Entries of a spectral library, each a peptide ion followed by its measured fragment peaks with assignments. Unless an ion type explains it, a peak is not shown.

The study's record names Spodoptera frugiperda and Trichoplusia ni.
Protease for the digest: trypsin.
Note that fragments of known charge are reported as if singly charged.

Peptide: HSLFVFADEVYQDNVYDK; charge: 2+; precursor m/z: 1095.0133
110.072 100 Imm-H
120.081 19 Imm-F
129.102 19 y1-H2O
130.086 14 y1-NH3
136.076 25 Imm-Y
147.113 26 y1
187.071 8 internal-AD
197.104 10 a2
201.123 8 internal-SL
207.088 13 b2-H2O
225.098 92 b2
230.077 7 internal-DN
245.077 7 internal-DE
261.160 7 internal-LF
262.140 27 y2
292.129 10 internal-YQ
316.114 9 internal-ADE
320.172 10 b3-H2O
329.146 6 internal-DNV
338.183 33 b3
344.147 6 internal-DEV
348.193 12 internal-SLF
425.203 37 y3
457.257 16 a4
463.182 5 internal-FADE
467.241 8 b4-H2O
485.252 36 b4
524.271 9 y4
556.327 16 a5
566.309 12 b5-H2O
584.320 26 b5
638.315 20 y5
713.380 5 b6-H2O
731.391 10 b6
753.343 16 y6
802.423 6 b7
881.403 12 y7
917.453 8 b8
1028.476 7 b9-H2O
1044.464 17 y8
1046.492 20 b9
1127.546 12 b10-H2O
1143.535 6 y9
1145.561 19 b10
1272.587 6 y10
1308.628 6 b11
1458.636 8 y12
1605.706 13 y13
1704.781 5 y14
Conf.: 99%

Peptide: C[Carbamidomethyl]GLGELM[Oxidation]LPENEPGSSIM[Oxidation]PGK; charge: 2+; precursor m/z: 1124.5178
129.102 11 y1-H2O
133.043 6 a1
147.113 13 y1
187.071 8 internal-GE
204.134 17 y2
218.059 23 b2
261.127 16 internal-LM[Oxidation]
283.176 8 y3-H2O
300.155 15 internal-LGE
301.187 100 y3
303.149 7 a3
331.143 34 b3
341.146 7 internal-PEN
384.225 17 y4-CH4SO
388.165 9 b4
447.191 12 internal-GELM[Oxidation]
448.224 25 y4
470.191 19 internal-PENE
489.212 9 a5
499.198 9 b5-H2O
517.206 18 b5
589.267 12 internal-PGSSIM[Oxidation]
602.301 11 a6
612.280 8 b6-H2O
630.291 11 b6
713.328 18 b7-CH4SO
749.331 7 a7
759.315 7 b7-H2O
777.327 18 b7
825.447 31 y9-CH4SO
872.404 9 b8-H2O
889.442 56 y9
1068.530 6 y11-CH4SO
1132.529 7 y11
1294.626 60 y13-CH4SO
1358.624 64 y13
1407.708 10 y14-CH4SO
1471.706 11 y14
1554.746 7 y15-CH4SO
Conf.: 99%

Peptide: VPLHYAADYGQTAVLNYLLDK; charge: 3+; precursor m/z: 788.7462
110.071 26 Imm-H
129.102 21 y1-H2O
130.087 12 y1-NH3
136.076 100 Imm-Y
143.118 12 internal-AV-CO
147.113 33 y1
169.134 11 a2
171.113 15 internal-AV
173.092 13 internal-TA
186.087 15 internal-GQ
197.128 13 b2
228.134 19 internal-LN
262.140 38 y2
278.114 13 internal-NY
375.224 36 y3
391.197 41 internal-LNY
447.273 13 b4
488.307 23 y4
504.279 10 internal-LNYL
544.267 15 b10^2
651.374 18 y5
653.341 12 internal-PLHYAA
681.376 15 b6
735.352 21 b14-NH3^2
752.412 10 b7
765.414 46 y6
867.439 69 b8
878.498 67 y7
977.566 51 y8
1002.507 12 a9
1030.500 36 b9
1048.604 32 y9
1087.523 30 b10
1215.580 21 b11
1298.618 35 b12-H2O
Conf.: 99%